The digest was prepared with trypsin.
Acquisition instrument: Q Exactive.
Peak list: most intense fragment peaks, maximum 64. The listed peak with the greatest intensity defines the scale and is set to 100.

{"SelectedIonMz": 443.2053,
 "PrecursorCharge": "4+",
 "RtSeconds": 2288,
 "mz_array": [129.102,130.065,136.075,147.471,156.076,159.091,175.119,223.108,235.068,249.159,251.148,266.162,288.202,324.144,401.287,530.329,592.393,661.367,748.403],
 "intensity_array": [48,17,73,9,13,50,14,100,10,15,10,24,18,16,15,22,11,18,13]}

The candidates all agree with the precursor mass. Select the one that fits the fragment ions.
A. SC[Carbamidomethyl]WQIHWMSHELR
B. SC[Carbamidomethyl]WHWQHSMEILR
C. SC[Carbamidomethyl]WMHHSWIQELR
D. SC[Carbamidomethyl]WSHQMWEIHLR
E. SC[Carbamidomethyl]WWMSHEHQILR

B, which is SC[Carbamidomethyl]WHWQHSMEILR. Matched ions (b and y): 2 for A, 6 for B, 2 for C, 2 for D and 3 for E.

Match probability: 99%
Marked peaks:
* 159.09 = Imm-W
* 175.12 = y1
* 288.20 = y2
* 401.29 = y3
* 530.33 = y4
* 661.37 = y5
* 748.40 = y6